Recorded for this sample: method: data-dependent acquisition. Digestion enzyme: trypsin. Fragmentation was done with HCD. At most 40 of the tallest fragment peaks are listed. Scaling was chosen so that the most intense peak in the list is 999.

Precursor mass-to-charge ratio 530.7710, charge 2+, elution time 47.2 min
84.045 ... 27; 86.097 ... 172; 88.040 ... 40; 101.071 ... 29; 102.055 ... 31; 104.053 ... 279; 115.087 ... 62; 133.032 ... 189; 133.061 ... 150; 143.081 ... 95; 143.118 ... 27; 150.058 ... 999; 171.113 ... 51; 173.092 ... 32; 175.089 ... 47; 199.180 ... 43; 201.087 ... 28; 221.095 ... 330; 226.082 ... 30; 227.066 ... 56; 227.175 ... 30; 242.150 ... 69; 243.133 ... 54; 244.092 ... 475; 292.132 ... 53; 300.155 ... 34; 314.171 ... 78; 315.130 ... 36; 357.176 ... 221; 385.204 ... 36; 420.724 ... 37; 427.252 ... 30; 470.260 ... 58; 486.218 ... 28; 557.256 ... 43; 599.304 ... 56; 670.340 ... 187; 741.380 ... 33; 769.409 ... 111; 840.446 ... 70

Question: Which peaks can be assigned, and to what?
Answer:
150.058  y1+ +M
221.095  y2+ +A
292.132  y3+ +A
244.092  b2+ +DQ
357.176  b3+ +I
470.260  b4+ +I
599.304  b5+ +E
670.340  b6+ +A
769.409  b7+ +V
840.446  b8+ +A
226.082  b2-H2O+
227.066  b2-NH3+
88.040  a1+
115.087  internal AA-CO
143.081  internal AA
143.118  internal AV-CO
171.113  internal AV
173.092  internal EA-CO
199.180  internal II-CO
201.087  internal EA
227.175  internal II
242.150  internal QI
243.133  internal IE
300.155  internal EAV
314.171  internal IEA
427.252  internal IIEA
84.045  Imm-E-H2O
86.097  Imm-L/I
101.071  Imm-Q
102.055  Imm-E
104.053  Imm-M

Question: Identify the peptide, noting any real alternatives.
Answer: DQIIEAVAAM
Match confidence: 99%

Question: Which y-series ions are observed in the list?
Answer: y1, y2 and y3.

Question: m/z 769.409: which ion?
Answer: That peak, m/z 769.409, is b7+: the first 7 residues (DQIIEAV), charge 1+.